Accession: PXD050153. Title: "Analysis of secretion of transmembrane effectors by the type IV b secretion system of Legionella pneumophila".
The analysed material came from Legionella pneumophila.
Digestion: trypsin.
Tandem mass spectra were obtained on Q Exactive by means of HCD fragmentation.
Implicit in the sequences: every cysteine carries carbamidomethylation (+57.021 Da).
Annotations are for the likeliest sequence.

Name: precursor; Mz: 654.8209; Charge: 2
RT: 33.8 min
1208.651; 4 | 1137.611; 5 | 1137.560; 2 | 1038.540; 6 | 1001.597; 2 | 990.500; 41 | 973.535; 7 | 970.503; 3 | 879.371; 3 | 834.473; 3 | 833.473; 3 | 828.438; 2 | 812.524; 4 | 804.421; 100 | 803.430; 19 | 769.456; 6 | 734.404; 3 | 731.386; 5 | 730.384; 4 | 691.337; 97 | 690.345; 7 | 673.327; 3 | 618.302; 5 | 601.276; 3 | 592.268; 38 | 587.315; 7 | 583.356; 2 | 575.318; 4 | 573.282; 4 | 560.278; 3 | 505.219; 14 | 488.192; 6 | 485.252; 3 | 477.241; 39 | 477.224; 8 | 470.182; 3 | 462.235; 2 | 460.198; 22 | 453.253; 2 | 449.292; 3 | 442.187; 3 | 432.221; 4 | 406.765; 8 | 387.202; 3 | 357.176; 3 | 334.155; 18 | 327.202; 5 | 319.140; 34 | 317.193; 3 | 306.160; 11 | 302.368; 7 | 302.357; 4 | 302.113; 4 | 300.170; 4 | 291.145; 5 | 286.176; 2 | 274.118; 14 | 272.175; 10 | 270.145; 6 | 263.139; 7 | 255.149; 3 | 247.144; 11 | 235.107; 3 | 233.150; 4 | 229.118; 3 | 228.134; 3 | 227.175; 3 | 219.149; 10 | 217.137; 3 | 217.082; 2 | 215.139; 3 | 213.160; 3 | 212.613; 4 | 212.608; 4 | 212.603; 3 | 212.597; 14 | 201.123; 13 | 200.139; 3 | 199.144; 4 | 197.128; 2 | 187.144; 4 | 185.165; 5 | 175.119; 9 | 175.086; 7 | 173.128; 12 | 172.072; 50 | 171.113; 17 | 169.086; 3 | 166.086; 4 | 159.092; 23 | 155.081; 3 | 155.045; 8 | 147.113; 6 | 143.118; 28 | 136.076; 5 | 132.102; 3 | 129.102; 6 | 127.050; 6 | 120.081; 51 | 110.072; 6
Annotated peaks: 175.119 = y1 +R | 477.241 = y4 +SNT | 592.268 = y5 +D | 691.337 = y6 +V | 804.421 = y7 +I | 990.500 = y8 +W | 1137.560 = y9 +F | 172.072 = b2 +GN | 319.140 = b3 +F | 505.219 = b4 +W | 618.302 = b5 +I | 673.327 = y6-H2O | 560.278 = y9-H2O^2 | 155.045 = b2-NH3 | 302.113 = b3-NH3 | 488.192 = b4-NH3 | 601.276 = b5-NH3 | 291.145 = a3 | 477.224 = a4 | 185.165 = int IV-CO | 213.160 = int IV | 272.175 = int WI-CO | 300.170 = int WI | 306.160 = int FW-CO | 334.155 = int FW | 120.081 = Imm-F | 159.092 = Imm-W
Best candidate: GNFWIVDSNTR (0.99)
PTMs: none | Elemental formula: C58H85N17O18 | Mass error: +1.1 ppm | Cleavages seen: 7 of 10 | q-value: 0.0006 | Measured neutral mass: 1307.627 Da | Order not shown by the fragments: G1-N2, S8-T10